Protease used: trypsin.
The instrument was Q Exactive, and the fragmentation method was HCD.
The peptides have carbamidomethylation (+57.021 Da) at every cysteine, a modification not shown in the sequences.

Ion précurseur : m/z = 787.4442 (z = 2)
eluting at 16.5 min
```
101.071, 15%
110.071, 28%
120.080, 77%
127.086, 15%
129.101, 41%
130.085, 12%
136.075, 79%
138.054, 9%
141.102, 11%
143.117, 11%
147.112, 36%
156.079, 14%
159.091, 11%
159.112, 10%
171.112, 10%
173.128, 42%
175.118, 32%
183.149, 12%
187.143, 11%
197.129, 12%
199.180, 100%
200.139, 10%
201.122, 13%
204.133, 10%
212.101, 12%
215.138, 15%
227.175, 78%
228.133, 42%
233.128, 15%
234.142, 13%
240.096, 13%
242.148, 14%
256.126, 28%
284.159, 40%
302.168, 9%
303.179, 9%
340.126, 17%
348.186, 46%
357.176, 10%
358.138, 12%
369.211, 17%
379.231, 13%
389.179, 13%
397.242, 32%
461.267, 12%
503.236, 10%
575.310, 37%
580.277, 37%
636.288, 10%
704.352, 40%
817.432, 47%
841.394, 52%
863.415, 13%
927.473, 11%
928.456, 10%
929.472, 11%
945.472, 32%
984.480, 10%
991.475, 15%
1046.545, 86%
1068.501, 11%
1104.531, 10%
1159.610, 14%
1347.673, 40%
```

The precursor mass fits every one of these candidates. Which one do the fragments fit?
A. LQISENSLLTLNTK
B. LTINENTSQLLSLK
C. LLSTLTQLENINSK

C, sequence LLSTLTQLENINSK.

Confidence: very high
Interpreted peaks: {"imm(Q)": 101.07, "y1-H2O": 129.10, "y1-NH3": 130.09, "y1": 147.11, "a2": 199.18, "b2": 227.18, "y2": 234.14, "int. LST-H2O": 284.16, "int. LST": 302.17, "y3": 348.19, "int. LEN": 357.18, "b4-H2O": 397.24, "y4": 461.27, "y5": 575.31, "y6": 704.35, "y7": 817.43, "y8-H2O": 927.47, "y8-NH3": 928.46, "y9": 1046.55, "y10": 1159.61}